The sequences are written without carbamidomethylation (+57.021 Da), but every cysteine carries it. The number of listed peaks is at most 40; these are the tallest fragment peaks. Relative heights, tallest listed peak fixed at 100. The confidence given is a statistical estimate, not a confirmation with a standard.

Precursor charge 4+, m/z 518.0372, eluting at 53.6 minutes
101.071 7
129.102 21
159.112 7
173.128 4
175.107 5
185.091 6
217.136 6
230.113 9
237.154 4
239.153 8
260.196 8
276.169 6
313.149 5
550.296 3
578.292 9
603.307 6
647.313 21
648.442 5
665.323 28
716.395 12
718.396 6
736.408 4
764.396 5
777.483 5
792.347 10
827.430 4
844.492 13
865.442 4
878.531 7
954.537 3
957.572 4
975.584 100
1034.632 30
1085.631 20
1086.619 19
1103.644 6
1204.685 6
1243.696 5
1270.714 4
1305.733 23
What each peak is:
975.584: y8
665.323: b7
1305.733: y11
647.313: b7-H2O
1085.631: y9-H2O
1086.619: y9-NH3
716.395: int PTEFKI
230.113: int TQ
578.292: b6
260.196: y2
878.531: y7
101.071: Q immonium
1204.685: y10
1103.644: y9
276.169: b2
603.307: int PTEFK
764.396: b8
648.442: y5
777.483: y6
865.442: b9
957.572: y8-H2O
550.296: a6
Match: FKSSGASVTTQPTEFKIKL (near certain)
Mods: none
Molecular formula: C94H153N23O29
Error: -0.4 ppm
Bond coverage: 11 of 18
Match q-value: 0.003
Protein: Polymerase delta-interacting protein 3 (POLDIP3, Q9BY77)
Location: 403-421
Observed mass: 2068.120 Da

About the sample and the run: Conditions of this sample: organism: Homo sapiens infected with Mycobacterium bovis BCG; strain: THP-1; material: macrophage-like cells (PMA-differentiated); treatment: infection with BCG-GFP; extract: HLA class I-bound peptides (W6/32 immunoprecipitation); fraction: pooled odd HPLC fractions. No enzymatic digestion preceded the measurement of these peptides. Measured on Orbitrap Fusion Lumos.